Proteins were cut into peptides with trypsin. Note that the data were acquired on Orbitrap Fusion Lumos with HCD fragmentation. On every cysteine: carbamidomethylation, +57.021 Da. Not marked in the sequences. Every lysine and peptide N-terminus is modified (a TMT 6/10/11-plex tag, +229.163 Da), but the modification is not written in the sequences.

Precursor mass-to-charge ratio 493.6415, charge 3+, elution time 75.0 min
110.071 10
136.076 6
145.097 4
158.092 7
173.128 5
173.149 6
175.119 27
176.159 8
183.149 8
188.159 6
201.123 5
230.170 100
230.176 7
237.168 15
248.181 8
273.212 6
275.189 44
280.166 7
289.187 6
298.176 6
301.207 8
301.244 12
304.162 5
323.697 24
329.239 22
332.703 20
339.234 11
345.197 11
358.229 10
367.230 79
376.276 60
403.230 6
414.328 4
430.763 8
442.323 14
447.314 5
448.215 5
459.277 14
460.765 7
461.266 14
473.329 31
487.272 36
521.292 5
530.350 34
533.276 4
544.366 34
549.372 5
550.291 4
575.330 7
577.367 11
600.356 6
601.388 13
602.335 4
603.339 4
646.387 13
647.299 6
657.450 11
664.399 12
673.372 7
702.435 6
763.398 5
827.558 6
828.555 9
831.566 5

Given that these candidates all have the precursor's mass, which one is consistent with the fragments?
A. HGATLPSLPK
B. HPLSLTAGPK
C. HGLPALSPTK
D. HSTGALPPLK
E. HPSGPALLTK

B - HPLSLTAGPK. The b and y ions that match come to 4 for A, 11 for B, 2 for C, 2 for D and 2 for E.

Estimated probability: 99%
What each peak is: {"imm(H)": 110.071, "whole tag": 230.170, "y2^2": 237.168, "internal PLS-H2O": 280.166, "b3^2": 289.187, "internal PLS": 298.176, "b4-H2O^2": 323.697, "b4^2": 332.703, "a1": 339.234, "b1": 367.230, "y1": 376.276, "b6-H2O^2": 430.763, "y2": 473.329, "y3": 530.350, "a3": 549.372, "b3": 577.367, "y4": 601.388, "b4-H2O": 646.387, "b4": 664.399, "y5": 702.435}